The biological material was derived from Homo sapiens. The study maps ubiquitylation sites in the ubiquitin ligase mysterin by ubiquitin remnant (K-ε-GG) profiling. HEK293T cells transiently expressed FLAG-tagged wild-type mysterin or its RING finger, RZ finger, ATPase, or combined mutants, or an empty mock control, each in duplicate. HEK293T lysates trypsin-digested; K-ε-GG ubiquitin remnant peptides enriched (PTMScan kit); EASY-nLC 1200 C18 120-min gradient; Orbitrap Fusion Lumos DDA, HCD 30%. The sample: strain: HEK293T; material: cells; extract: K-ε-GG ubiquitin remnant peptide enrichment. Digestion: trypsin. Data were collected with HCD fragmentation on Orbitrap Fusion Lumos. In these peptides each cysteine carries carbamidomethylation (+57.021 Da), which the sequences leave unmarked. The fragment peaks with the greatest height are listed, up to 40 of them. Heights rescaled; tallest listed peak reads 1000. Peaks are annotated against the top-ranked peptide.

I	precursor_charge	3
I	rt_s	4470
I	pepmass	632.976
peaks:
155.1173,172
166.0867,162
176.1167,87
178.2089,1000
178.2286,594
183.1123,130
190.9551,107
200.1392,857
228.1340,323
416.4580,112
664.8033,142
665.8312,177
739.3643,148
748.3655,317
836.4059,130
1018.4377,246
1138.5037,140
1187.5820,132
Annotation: {"166.0867": "y(1)", "1138.5037": "y(8)", "748.3655": "y(11)++", "228.1340": "b(2)", "739.3643": "y(11)-H2O++", "200.1392": "a(2)"}
Peptide call: NLSSPFIFHEK(+114.04)TSEF
Posterior probability: 90%
Modifications: a diglycine remnant of ubiquitin on K11
Calculated mass: 1895.9054 Da
Explained intensity: 39%
Bonds covered: 4 of 14
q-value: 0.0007
Protein match: Cationic amino acid transporter 2 (SLC7A2, P52569)
Protein positions: 644-658
Species: Homo sapiens
Measured neutral mass: 1895.906 Da
Residues whose order the peaks leave open: N1-L2, P5-I7, F8-E14